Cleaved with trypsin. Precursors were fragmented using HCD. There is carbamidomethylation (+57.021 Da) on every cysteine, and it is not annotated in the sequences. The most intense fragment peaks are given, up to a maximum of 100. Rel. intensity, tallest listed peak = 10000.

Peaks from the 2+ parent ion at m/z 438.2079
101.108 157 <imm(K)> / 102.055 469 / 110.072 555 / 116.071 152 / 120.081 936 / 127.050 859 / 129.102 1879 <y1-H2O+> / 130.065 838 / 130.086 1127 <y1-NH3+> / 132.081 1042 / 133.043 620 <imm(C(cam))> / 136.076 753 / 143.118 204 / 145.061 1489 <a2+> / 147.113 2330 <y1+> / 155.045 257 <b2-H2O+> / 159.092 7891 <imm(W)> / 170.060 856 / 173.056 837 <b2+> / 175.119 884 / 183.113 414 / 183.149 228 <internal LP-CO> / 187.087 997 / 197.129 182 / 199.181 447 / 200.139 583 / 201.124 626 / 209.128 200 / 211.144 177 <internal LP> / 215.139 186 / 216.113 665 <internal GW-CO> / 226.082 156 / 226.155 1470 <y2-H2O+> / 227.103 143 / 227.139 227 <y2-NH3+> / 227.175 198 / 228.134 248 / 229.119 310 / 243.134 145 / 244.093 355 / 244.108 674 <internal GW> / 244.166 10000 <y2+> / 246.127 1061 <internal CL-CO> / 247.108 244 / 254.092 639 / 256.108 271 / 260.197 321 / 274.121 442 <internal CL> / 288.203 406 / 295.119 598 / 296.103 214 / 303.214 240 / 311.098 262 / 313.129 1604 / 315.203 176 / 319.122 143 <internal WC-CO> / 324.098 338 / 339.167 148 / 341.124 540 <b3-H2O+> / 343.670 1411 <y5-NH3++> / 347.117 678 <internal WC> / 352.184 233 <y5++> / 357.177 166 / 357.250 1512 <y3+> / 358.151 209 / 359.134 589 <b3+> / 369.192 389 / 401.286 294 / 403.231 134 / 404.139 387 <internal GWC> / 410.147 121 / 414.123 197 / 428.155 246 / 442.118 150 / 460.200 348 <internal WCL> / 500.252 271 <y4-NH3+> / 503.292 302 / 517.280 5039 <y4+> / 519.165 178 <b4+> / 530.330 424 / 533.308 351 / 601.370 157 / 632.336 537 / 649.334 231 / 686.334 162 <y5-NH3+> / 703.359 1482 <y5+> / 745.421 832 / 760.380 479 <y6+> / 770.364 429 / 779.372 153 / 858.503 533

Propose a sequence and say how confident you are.
DGWCLPK (prob. 0.99)

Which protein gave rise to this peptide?
General transcription factor 3C polypeptide 5 (GTF3C5, Q9Y5Q8), residues 436 to 442.